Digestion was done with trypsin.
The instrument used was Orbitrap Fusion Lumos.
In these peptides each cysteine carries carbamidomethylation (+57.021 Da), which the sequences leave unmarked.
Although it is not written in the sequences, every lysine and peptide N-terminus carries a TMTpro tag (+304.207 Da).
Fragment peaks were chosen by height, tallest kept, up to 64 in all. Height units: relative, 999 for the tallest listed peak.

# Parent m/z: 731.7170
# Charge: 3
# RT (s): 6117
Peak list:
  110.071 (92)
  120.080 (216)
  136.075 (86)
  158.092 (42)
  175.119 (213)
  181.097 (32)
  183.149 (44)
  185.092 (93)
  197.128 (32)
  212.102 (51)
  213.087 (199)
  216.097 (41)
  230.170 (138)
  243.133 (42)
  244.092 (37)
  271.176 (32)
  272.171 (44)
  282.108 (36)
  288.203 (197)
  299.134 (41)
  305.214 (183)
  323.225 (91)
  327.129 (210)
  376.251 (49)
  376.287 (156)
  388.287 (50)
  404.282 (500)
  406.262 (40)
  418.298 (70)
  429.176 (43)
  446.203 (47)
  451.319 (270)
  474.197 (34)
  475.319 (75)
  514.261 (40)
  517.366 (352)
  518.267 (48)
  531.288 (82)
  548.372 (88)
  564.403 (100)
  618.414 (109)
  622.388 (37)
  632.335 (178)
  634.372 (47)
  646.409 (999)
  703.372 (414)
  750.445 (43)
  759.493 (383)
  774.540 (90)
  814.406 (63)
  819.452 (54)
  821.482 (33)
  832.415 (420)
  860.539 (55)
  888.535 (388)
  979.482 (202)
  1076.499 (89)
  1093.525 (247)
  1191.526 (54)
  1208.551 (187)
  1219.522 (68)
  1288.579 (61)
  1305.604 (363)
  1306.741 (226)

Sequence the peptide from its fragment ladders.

From precursor m/z 731.7170 and charge 3+, the neutral mass comes to 2192.129 Da.

y-ion series, C-terminus onward, starting at 19.018 (water plus a proton):
y1 175.119: +156.101 = R
y2 288.203: +113.084 = L/I
y4 531.288: +243.085 = a gap that may be D + Q, or E + N, or G + W (this step gives no order)
y5 632.335: +101.047 = T
y6 703.372: +71.037 = A
y7 832.415: +129.043 = E
y8 979.482: +147.067 = F
y9 1093.525: +114.043 = N
y10 1208.551: +115.026 = D
y11 1305.604: +97.053 = P
Step from the last y ion to MH+: 887.53 = residues left unassigned

The b ions, taken from the N-terminus, build up from a proton (1.007):
b1 404.282: +403.275 = V with the terminal +304.21
b2 517.366: +113.084 = L/I
b3 646.409: +129.043 = E
b4 759.493: +113.084 = L/I
b5 888.535: +129.042 = E

Result: VLELEPDNFEAT{243.085}LR, incomplete where a mass is shown. Leu and Ile weigh the same, so both are written L.

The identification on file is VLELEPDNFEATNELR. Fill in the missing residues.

243.085 = NE (calculated 243.086)
Total: 2192.129 Da calculated, 2192.129 Da from the precursor.

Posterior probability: 0.99
Assignments:
646.41  b3
404.28  b1
832.42  y7
703.37  y6
888.54  b5
759.49  b4
1305.60  y11
517.37  b2
1093.53  y9
120.08  imm(F)
175.12  y1
327.13  int PDN
979.48  y8
213.09  int PD
288.20  y2
1208.55  y10
305.21  cleaved tag
632.34  y5
376.29  a1
618.41  a3
185.09  int PD-CO
1076.50  y9-NH3
531.29  y4
814.41  y7-H2O
1288.58  y11-NH3
860.54  a5
1191.53  y10-NH3
158.09  y1-NH3
243.13  int LE
216.10  int TN
514.26  y4-NH3
244.09  int NE
474.20  int PDNF
271.18  y2-NH3